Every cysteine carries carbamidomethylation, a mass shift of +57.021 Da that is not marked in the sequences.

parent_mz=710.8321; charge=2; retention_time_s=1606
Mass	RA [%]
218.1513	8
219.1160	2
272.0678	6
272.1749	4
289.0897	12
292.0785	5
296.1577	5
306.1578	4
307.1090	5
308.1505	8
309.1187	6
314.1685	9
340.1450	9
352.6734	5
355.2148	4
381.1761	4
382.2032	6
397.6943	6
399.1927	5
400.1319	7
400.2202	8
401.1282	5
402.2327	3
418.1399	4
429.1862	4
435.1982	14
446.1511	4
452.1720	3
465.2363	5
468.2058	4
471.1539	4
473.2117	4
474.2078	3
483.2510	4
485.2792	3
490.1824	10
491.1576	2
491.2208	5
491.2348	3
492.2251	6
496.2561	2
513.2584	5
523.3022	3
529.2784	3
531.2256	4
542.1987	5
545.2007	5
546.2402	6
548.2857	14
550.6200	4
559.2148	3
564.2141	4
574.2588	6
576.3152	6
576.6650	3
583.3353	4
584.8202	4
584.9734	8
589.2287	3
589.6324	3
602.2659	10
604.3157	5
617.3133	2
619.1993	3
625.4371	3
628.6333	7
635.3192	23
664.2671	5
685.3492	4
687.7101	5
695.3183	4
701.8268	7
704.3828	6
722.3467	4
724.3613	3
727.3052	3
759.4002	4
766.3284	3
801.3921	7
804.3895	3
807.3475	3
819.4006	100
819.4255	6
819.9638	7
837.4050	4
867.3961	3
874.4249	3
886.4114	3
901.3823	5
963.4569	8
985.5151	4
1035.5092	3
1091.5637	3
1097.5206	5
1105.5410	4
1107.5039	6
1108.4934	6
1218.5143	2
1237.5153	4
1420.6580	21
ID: AIECQPSSIEMR, probability 99%
Mods: only the fixed ones; Elemental formula: C57H97N17O21S2; Precursor error: +0.7 ppm; Matched intensity: 40%; Cleavages seen: 8 of 11; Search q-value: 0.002; Source protein: Urocanate hydratase (hutU, B8H2R9); Residues: 193-204; Protein's organism: Caulobacter vibrioides; Neutral mass: 1419.650 Da; Cleavage: one end was not made by the enzyme; Residues the ladder does not order: A1-E3, M11-R12
Peak labels: 819.4006 y7 | 635.3192 y5 | 1420.6580 prec | 548.2857 y4 | 435.1982 y3 | 602.2659 b5 | 314.1685 b3 | 801.3921 y7-H2O | 701.8268 prec-H2O²⁺ | 1107.5039 y9 | 465.2363 y8-H2O²⁺ | 352.6734 y6-H2O²⁺ | 296.1577 b3-H2O | 722.3467 y6 | 306.1578 y2 | 418.1399 ECQ internal | 531.2256 IECQ internal | 474.2078 b4 | 617.3133 y5-H2O | 1218.5143 y10-H2O

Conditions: The biological source of the sample is Caulobacter vibrioides NA1000. Conditions of this sample: strain: NA1000; material: whole cells. Digestion was done with trypsin. Data acquired on timsTOF Pro.